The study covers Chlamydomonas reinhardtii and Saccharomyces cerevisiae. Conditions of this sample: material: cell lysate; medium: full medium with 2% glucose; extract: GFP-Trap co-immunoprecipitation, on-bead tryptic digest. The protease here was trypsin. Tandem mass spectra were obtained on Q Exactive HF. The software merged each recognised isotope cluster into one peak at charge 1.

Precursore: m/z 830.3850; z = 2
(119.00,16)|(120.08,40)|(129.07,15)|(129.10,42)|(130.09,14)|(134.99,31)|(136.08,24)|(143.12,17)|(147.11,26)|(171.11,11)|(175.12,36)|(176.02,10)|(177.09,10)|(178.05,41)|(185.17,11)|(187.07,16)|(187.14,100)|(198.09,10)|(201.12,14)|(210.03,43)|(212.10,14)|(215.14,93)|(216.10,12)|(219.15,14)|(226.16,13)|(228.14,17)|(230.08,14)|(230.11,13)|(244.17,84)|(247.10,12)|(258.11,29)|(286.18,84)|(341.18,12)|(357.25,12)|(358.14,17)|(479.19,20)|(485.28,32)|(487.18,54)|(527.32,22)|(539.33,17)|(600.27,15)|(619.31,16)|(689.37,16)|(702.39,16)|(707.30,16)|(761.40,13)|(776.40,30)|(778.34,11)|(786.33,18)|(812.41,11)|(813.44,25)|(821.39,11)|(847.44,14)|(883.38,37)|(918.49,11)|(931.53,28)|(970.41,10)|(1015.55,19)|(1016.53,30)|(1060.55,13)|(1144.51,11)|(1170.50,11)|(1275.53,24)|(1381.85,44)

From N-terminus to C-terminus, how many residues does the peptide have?
A total of 15 residues.

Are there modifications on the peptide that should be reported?
Negative.

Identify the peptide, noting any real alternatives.
1. TLAVMNFPHEDVEAS	secure, 99%

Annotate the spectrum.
[(187.14, "a2"), (215.14, "b2"), (286.18, "b3"), (120.08, "Imm-F"), (883.38, "y8"), (1275.53, "y11"), (479.19, "PHED internal"), (786.33, "y7"), (707.30, "PHEDVE internal"), (1144.51, "y10"), (821.39, "precursor-H2O++"), (177.09, "y2")]

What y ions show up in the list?
y2, y7, y8, y10 and y11.

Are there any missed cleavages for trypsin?
None.